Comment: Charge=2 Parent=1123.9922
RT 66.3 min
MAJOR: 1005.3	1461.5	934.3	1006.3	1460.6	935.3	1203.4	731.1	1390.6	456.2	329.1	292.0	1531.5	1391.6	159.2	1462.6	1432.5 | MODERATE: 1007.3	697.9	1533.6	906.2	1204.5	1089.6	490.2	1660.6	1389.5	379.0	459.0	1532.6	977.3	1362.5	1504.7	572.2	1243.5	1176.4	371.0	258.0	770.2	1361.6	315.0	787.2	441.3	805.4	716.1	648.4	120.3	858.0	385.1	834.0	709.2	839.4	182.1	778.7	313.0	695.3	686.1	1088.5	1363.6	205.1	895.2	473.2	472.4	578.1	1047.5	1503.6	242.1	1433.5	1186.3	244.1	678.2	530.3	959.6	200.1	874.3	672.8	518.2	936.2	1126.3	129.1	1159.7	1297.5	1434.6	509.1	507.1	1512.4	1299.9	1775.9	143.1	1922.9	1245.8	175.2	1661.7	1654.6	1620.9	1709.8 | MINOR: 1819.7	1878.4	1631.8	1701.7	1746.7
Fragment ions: 182.1 y1, 473.2 y4, 716.1 y6, 805.4 b7, 934.3 b8, 1005.3 b9, 1203.4 b11, 1389.5 b12, 695.3 b12^2+, 1460.6 b13, 731.1 b13^2+, 1531.5 b14, 770.2 y7-17, 686.1 b6-18, 1186.3 b11-17, 977.3 a9, 1361.6 a12, 1503.6 a14, 1746.7 a16, 329.1 y2 or b3-18, 787.2 y7 or b7-18, 1006.3 b9 isotope, 1204.5 b11 isotope, 1532.6 b14 isotope
Call: MNTNSRTEAPTWAAQDSGFY
ID confidence: near certain, 99%
Modified residues: none
Molecular formula: C96H139N27O34S
Error: +0.0 ppm
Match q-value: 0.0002
Observed mass: 2245.970 Da
Order taken from the database: M1-T7, P10-T11, Q15-D16, S17-F19

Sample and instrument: This sample is of Xenopus laevis origin. Recorded for this sample: material: egg extract; extract: biotinylated H3.3 N-terminal tail peptide pull-down, streptavidin beads. The protein sample was treated with trypsin for digestion. Mass spectrometer Orbitrap Fusion, fragmentation HCD. Expect fragment mass errors of up to 0.5 m/z.